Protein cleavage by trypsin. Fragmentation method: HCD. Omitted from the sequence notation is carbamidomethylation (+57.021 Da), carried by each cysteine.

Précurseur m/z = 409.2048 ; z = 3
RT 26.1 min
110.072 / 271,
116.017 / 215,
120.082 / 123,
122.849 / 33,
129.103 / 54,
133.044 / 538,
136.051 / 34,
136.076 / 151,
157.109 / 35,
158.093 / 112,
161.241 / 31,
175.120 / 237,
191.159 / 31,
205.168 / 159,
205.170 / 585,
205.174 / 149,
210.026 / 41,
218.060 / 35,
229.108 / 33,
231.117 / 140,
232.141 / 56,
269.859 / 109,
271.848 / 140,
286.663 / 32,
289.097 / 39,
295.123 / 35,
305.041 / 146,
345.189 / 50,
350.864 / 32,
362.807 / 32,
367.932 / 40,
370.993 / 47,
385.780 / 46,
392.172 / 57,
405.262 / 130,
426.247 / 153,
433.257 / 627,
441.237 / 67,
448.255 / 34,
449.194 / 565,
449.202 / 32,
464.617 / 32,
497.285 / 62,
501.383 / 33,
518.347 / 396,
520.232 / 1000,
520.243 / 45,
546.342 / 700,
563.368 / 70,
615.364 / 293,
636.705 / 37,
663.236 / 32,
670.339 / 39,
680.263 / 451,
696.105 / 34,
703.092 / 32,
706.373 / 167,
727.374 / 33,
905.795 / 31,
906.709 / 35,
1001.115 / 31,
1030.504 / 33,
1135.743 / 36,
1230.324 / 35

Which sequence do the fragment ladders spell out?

The precursor appears at m/z 409.2048 with charge 3+; its neutral mass is 1224.593 Da.

The y-ion series, read from the C-terminus, with a start of 19.018 (water plus a proton):
y1 175.120: +156.102 = R
y2 232.141: +57.021 = G
y3 392.172: +160.031 = C(+57.02)
y4 449.194: +57.022 = G
y5 520.232: +71.038 = A
y6 680.263: +160.031 = C(+57.02)
How far from the last y ion to MH+? 545.34 = a gap, not read here

b series, read from the N-terminus, starting from a proton (1.007):
b? 433.257: +432.250 = a gap, not read here
b? 546.342: +113.085 = L/I
b? 706.373: +160.031 = C(+57.02)

Combined: {432.250}LCAGCGR. These steps give only the mass of each gap. Each L may be isoleucine.

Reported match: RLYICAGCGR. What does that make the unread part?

- RLY: calculated 432.249, observed 432.250
Its calculated mass is 1224.586 Da, and the precursor gives 1224.593.

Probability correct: 99%
Fragment matches:
mz,ion
175.120,y1
232.141,y2
392.172,y3
449.194,y4
520.232,y5
680.263,y6
433.257,b3
546.342,b4
706.373,b5
157.109,y1-H2O
158.093,y1-NH3
663.236,y6-NH3
405.262,a3
518.347,a4
218.060,GC internal
289.097,CAG internal
133.044,immonium C(cam)
136.076,immonium Y